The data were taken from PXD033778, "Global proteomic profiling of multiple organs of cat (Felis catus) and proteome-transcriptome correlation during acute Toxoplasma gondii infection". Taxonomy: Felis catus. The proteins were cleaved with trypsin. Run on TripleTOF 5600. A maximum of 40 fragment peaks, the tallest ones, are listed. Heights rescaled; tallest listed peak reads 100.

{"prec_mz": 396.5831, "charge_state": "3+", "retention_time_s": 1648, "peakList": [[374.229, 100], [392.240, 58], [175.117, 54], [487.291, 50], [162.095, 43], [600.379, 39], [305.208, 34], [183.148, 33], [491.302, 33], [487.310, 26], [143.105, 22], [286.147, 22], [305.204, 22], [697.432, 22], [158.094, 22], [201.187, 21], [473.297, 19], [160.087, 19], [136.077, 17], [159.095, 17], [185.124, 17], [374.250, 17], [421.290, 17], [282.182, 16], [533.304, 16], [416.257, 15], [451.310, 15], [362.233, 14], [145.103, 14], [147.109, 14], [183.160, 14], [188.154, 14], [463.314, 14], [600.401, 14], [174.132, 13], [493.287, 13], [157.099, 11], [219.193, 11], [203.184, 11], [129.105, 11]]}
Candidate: [+304.2054]-SVPLALQR (0.99)
Theoretical neutral mass: 1186.7341 Da | Error: -5.5 ppm | Explained intensity: 40% | Bonds covered: 6 of 7
What each peak is: 392.240 b1+; 175.117 y1+; 487.291 y4+; 600.379 y5+; 305.208 intact tag; 491.302 b2+; 286.147 y2-NH3+; 697.432 y6+; 158.094 y1-NH3+; 473.297 b2-H2O+; 416.257 y3+; 463.314 a2+